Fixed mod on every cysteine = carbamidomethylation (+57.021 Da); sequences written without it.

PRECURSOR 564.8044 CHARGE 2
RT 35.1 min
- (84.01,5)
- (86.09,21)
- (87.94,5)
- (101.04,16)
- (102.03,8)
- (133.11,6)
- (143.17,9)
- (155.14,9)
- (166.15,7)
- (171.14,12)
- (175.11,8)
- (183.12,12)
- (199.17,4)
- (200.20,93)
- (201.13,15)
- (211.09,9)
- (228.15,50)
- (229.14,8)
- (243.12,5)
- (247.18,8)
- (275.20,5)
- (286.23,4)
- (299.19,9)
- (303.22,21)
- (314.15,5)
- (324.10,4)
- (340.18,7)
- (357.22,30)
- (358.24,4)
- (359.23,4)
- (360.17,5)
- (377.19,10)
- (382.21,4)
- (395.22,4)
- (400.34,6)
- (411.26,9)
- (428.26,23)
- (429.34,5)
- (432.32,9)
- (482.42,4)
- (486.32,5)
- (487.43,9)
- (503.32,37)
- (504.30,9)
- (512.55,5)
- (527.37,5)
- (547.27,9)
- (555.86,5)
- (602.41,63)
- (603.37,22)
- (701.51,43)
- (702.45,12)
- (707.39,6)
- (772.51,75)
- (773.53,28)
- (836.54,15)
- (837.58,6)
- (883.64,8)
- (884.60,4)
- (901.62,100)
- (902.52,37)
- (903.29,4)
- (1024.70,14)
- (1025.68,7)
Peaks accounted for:
y1 +R: 175.11
y2 +Q: 303.22
y3 +E: 432.32
y4 +A: 503.32
y5 +V: 602.41
y6 +V: 701.51
y7 +A: 772.51
y8 +E: 901.62
b2 +NL: 228.15
b3 +E: 357.22
b4 +A: 428.26
b5 +V: 527.37
y2-NH3: 286.23
y4-NH3: 486.32
b2-NH3: 211.09
b3-NH3: 340.18
b4-NH3: 411.26
a2: 200.20
a4: 400.34
p-H2O²⁺: 555.86
imm. L/I: 86.09
b3 iso1: 358.24
b4 iso1: 429.34
y4 iso1: 504.30
y5 iso1: 603.37
y6 iso1: 702.45
y7 iso1: 773.53
y8 iso1: 902.52
Best hit: NLEAVVAEQR, 99%
Modified residues: none
Chemical formula: C47H81N15O17
Mass error: +0.7 ppm
Share of listed intensity explained: 73%
Source protein: Uncharacterized protein (TGME49_226290, S8GFA6)
Organism: Toxoplasma gondii
Measured neutral mass: 1127.594 Da
Residues the ladder does not order: N1-L2

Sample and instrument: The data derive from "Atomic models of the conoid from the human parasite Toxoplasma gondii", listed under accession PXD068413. In terms of species, the sample is from Toxoplasma gondii. Peptides were produced with trypsin as the protease. The peptides were measured on Orbitrap Eclipse. Fragment m/z values are accurate only to about 0.5.